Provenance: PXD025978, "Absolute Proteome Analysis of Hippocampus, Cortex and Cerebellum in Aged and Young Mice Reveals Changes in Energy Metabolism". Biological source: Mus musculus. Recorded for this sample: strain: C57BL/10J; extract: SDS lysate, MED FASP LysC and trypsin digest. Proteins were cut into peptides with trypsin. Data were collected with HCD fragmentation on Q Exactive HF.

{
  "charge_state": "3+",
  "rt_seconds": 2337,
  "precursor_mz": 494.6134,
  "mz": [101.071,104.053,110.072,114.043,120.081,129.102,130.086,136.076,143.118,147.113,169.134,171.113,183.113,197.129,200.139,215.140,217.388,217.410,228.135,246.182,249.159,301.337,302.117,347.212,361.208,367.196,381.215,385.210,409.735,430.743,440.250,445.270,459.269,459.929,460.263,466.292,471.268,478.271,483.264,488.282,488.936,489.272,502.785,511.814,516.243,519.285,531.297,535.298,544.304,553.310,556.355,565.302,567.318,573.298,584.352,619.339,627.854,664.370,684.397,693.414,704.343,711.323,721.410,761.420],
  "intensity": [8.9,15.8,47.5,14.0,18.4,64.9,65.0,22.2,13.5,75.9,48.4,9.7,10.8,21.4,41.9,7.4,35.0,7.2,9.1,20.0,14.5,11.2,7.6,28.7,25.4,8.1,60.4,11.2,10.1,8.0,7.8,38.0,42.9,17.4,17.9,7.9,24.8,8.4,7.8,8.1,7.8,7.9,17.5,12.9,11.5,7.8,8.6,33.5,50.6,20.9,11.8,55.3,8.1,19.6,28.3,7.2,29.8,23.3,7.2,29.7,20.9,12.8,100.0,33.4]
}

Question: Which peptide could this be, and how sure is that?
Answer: NLSRIHPVSTMVK [99%]

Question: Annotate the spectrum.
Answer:
imm(M): 104.053
imm(H): 110.072
y1-18: 129.102
y1-17: 130.086
y1: 147.113
int PV-28: 169.134
int PV: 197.129
a2: 200.139
b2: 228.135
y2: 246.182
b6^2: 361.208
y7^2: 381.215
int PVST: 385.210
b7^2: 409.735
b8^2: 459.269
y4-18: 460.263
b4: 471.268
y4: 478.271
parent-17^3: 488.936
parent-17^3 M+1: 489.272
b9^2: 502.785
b10-18^2: 544.304
b10^2: 553.310
a5: 556.355
y5: 565.302
b5: 584.352
y11-17^2: 619.339
y11^2: 627.854
y6: 664.370
y12^2: 684.397
a6: 693.414
b6: 721.410
y7: 761.420

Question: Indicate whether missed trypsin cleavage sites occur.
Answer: Cleavage did not occur after R4; the total is 1.